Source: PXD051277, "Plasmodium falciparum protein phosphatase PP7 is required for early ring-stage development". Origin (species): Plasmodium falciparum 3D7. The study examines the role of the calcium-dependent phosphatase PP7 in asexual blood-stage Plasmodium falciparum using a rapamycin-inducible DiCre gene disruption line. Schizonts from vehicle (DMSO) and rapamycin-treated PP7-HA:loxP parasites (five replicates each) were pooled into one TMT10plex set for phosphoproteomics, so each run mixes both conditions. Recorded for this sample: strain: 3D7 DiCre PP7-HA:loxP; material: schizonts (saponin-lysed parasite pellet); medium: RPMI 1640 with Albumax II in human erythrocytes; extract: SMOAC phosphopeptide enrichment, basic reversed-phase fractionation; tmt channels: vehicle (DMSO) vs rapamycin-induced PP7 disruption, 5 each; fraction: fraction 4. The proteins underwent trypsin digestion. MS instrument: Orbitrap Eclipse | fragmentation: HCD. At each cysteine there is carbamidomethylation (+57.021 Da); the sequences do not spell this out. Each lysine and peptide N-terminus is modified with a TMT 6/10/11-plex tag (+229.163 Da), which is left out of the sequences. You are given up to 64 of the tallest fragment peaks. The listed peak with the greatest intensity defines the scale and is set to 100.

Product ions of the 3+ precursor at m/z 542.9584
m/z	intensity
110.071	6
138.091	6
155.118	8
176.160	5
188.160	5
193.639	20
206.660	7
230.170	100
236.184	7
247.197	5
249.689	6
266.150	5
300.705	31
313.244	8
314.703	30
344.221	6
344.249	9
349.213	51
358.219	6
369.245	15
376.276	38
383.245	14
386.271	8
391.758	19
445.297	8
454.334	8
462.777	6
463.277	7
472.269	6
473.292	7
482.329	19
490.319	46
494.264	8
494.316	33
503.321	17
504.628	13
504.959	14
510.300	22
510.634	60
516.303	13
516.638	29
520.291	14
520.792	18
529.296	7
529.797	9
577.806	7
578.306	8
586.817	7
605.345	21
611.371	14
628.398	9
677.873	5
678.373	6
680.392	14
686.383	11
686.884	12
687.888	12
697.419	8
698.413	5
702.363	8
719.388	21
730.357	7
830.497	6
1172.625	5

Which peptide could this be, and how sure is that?
RIES[Phospho]INDNK
Confidence: confident, 99%
Other candidates: none found

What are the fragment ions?
m/z 376.28: y1
m/z 490.32: y2
m/z 605.35: y3
m/z 719.39: y4
m/z 386.27: b1
m/z 193.64: b1++
m/z 628.40: b3
m/z 314.70: b3++
m/z 473.29: y2-NH3
m/z 702.36: y4-NH3
m/z 482.33: b2-NH3
m/z 611.37: b3-NH3
m/z 697.42: b4-H3PO4
m/z 349.21: b4-H3PO4++
m/z 462.78: b6-H3PO4++
m/z 520.29: b7-H3PO4++
m/z 510.30: precursor-H3PO4+++
m/z 230.17: cleaved tag
m/z 463.28: b6-H3PO4++ iso1
m/z 520.79: b7-H3PO4++ iso1